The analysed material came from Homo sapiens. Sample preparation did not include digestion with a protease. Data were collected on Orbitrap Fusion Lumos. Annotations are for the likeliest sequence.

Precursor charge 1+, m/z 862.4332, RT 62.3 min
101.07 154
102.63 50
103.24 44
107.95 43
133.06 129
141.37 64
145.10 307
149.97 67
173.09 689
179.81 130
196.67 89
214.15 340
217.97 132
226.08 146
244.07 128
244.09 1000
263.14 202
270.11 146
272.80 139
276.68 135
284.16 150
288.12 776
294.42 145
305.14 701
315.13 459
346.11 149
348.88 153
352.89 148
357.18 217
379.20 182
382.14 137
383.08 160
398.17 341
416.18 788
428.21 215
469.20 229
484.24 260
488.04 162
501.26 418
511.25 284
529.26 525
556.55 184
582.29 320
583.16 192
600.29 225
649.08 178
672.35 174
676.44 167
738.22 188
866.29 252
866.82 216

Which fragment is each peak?
263.14  y2 +ML
173.09  b2 +TA
288.12  b3 +D
416.18  b4 +Q
529.26  b5 +I
600.29  b6 +A
398.17  b4-H2O
511.25  b5-H2O
582.29  b6-H2O
145.10  a2
501.26  a5
315.13  int. ADQ
357.18  int. DQI
428.21  int. ADQI
101.07  imm Q

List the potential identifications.
TADQIAML, very strong

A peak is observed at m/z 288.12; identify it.
m/z 288.12: b3, the first 3 residues (TAD), charge 1+.

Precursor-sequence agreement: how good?
Error in ppm: -0.8 (calculated m/z 862.4339).